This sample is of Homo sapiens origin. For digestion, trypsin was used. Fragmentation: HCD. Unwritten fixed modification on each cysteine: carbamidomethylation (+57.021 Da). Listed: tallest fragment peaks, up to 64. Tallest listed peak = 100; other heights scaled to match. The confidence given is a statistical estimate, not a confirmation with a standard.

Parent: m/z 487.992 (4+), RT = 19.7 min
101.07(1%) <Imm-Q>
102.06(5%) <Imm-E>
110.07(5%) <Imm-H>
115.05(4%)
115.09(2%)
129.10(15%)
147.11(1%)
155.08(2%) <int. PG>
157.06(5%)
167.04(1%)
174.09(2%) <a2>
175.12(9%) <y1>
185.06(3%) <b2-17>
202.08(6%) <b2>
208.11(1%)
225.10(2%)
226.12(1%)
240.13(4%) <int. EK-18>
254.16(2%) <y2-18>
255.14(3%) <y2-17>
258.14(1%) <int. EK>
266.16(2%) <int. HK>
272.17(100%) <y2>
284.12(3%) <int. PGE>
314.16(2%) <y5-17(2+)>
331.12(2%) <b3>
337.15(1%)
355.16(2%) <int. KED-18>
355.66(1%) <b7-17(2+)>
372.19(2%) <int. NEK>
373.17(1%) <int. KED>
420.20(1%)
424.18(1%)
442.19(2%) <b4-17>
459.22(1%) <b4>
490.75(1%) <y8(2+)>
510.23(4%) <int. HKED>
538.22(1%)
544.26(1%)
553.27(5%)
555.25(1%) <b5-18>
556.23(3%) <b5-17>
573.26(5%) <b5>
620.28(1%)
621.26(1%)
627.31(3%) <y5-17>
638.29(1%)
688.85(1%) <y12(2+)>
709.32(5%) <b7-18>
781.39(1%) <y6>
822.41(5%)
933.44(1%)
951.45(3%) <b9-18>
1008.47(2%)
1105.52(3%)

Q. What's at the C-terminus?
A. The residue is arginine (R).

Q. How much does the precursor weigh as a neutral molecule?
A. First m/z − 1.00728, then × 4: 1947.939 Da.

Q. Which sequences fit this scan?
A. SNEKNPGELAQHKEDPR (0.99)

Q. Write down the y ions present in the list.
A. y1, y2, y6, y8 and y12.